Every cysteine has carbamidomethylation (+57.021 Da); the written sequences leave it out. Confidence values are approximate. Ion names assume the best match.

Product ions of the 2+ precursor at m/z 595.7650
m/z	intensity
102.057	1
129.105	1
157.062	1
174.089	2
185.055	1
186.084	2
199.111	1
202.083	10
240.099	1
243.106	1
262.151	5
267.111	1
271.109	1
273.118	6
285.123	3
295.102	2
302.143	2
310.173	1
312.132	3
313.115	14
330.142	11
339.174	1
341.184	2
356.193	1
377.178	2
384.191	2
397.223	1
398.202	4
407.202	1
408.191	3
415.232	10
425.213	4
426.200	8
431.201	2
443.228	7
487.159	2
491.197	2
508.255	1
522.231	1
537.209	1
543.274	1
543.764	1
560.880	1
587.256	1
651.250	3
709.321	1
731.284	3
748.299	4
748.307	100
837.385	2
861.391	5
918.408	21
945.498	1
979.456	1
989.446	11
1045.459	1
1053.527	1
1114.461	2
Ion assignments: 262.151 -> y2; 377.178 -> y3; 537.209 -> y4; 651.250 -> y5; 748.307 -> y6; 861.391 -> y7; 431.201 -> y7++; 918.408 -> y8; 989.446 -> y9; 202.083 -> b2; 273.118 -> b3; 330.142 -> b4; 443.228 -> b5; 731.284 -> y6-NH3; 185.055 -> b2-NH3; 312.132 -> b4-H2O; 313.115 -> b4-NH3; 425.213 -> b5-H2O; 426.200 -> b5-NH3; 174.089 -> a2; 302.143 -> a4; 415.232 -> a5; 587.256 -> prec-NH3++; 356.193 -> int NAGL; 487.159 -> int PNCD
Proposed sequence: SNAGLPNCDSR
Assignment confidence: high
Mods: only the fixed ones
Precursor error: +0.7 ppm
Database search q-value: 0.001
Species: Ornithodoros moubata
Order not shown by the fragments: S1-N2, S10-R11

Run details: Sample origin: Ornithodoros moubata. Protein cleavage by trypsin. MS/MS acquired on TripleTOF 6600.